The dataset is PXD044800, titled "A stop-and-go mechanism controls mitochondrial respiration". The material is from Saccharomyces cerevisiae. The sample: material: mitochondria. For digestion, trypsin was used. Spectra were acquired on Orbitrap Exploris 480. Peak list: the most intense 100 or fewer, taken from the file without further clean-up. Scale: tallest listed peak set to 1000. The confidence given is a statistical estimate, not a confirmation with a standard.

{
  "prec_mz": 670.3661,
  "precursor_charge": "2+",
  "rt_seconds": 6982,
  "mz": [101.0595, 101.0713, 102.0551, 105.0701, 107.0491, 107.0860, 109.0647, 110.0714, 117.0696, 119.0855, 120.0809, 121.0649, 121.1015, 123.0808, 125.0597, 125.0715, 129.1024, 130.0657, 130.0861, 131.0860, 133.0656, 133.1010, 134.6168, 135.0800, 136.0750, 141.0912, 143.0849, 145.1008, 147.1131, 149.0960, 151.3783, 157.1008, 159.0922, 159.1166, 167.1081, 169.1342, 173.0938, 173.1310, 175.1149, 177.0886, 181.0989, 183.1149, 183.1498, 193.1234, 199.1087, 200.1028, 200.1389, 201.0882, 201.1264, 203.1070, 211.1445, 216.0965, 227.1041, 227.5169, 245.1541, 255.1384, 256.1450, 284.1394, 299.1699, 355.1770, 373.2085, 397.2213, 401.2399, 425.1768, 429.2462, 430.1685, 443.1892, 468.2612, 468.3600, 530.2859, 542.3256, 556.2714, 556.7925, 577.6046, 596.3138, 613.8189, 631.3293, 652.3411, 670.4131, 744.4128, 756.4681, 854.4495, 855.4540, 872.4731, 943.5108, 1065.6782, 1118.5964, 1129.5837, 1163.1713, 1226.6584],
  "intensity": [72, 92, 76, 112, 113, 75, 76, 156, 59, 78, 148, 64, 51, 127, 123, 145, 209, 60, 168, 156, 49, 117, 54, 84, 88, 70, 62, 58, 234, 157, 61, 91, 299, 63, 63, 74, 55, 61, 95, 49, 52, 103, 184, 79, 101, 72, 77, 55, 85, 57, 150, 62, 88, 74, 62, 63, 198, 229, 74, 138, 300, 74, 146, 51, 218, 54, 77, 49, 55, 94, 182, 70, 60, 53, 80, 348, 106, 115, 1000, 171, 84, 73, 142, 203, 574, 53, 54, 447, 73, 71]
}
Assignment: LPWAQLTE(+14.02)PE(+14.02)K
Confidence in the match: 0.40
Precursor neutral mass: 1338.718 Da
Assigned peaks: immonium Q 101.0713, y1-H2O 129.1024, y1-NH3 130.0861, y1 147.1131, immonium W 159.0922, a2 183.1498, b2 211.1445, PWA internal 355.1770, b3 397.2213, b4 468.2612, y4 530.2859, y9-NH3 2+ 556.7925, b5 596.3138, y10 2+ 613.8189, y5 631.3293, y6 744.4128, y7-NH3 855.4540, y7 872.4731, y8 943.5108, y9 1129.5837, y10 1226.6584